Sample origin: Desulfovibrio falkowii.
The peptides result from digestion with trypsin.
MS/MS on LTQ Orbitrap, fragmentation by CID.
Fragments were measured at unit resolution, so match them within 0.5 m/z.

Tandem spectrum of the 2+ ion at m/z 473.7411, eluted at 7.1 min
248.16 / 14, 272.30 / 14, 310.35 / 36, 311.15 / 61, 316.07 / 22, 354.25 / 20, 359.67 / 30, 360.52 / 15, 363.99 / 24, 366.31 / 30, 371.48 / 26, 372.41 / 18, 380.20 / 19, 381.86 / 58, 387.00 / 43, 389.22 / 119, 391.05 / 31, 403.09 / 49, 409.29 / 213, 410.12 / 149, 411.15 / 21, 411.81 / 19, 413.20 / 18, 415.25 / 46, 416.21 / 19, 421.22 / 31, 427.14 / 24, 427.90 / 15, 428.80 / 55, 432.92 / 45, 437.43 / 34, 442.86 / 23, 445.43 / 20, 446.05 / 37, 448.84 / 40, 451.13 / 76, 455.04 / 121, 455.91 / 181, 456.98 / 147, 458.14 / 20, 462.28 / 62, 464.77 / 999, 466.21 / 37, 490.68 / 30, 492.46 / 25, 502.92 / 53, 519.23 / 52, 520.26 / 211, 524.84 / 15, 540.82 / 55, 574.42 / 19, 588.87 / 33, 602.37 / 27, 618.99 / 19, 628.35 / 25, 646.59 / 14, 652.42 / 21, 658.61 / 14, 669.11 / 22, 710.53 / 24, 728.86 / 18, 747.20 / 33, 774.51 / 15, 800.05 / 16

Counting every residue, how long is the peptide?
8 residues in total.

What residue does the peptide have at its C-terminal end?
K (lysine).

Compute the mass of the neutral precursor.
Neutral mass = 2 × (m/z − 1.00728) = 945.468 Da.

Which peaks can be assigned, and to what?
464.77 prec-H2O^2+; 409.29 b4-H2O; 520.26 y4; 389.22 y3; 311.15 b3-NH3; 602.37 y5-NH3; 427.14 b4

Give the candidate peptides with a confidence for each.
QAQVMQNK
ID confidence: 99%